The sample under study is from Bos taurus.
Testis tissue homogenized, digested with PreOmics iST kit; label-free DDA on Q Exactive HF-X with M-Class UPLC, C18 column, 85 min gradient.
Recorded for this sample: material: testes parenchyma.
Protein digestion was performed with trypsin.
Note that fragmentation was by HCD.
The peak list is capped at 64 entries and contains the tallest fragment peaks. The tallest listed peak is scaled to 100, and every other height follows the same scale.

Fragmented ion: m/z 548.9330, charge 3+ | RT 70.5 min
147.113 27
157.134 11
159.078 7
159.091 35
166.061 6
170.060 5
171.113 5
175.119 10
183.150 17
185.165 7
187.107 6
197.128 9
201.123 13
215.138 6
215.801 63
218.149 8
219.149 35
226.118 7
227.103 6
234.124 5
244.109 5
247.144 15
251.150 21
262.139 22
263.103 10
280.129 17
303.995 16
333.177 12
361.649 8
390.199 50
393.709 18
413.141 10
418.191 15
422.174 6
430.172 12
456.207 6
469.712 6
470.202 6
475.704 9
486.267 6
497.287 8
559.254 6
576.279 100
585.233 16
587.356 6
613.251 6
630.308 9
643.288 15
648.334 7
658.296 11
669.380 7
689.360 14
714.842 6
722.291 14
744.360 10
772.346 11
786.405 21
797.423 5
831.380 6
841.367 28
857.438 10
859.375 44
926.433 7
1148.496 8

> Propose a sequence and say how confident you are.
* FVIHC[Carbamidomethyl]N[Deamidated]SPIWGADK, probability 99%

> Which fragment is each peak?
147.113 y1 | 262.139 y2 | 333.177 y3 | 390.199 y4 | 576.279 y5 | 689.360 y6 | 786.405 y7 | 393.709 y7++ | 1148.496 y10 | 643.288 y11++ | 247.144 b2 | 497.287 b4 | 772.346 b6 | 859.375 b7 | 559.254 y5-NH3 | 280.129 y5-NH3++ | 841.367 b7-H2O | 469.712 b8-H2O++ | 470.202 b8-NH3++ | 219.149 a2 | 831.380 a7 | 244.109 int(WG) | 251.150 int(IH) | 430.172 int(WGAD) | 159.091 W immonium